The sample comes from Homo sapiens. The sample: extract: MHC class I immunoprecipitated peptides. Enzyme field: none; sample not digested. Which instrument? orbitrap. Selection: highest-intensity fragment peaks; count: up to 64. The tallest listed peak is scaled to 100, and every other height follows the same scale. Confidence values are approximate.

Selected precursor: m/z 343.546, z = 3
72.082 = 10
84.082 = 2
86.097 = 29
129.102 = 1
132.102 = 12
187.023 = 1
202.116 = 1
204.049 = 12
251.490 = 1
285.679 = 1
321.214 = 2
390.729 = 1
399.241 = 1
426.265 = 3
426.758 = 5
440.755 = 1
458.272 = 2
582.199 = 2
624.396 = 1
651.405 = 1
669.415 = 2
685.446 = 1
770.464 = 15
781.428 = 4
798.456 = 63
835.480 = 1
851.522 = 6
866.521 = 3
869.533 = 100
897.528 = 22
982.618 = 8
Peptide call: RERKVEVI (prob. 0.99)
Modified residues: none; Molecular formula: C44H81N15O13; Calculated mass: 1027.6138 Da; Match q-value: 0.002; Protein: 3-hydroxy-3-methylglutaryl-coenzyme A reductase (HMGCR, P04035); Protein positions: 393-400
Assignments: imm(V) (72.082); imm(K-NH3) (84.082); imm(L/I) (86.097); y1 (132.102); b4 2+ (285.679); b6-H2O 2+ (390.729); b7-NH3 2+ (440.755); b5-H2O (651.405); b5 (669.415); a6 (770.464); b6-NH3 (781.428); b6 (798.456); a7 (869.533); b7 (897.528)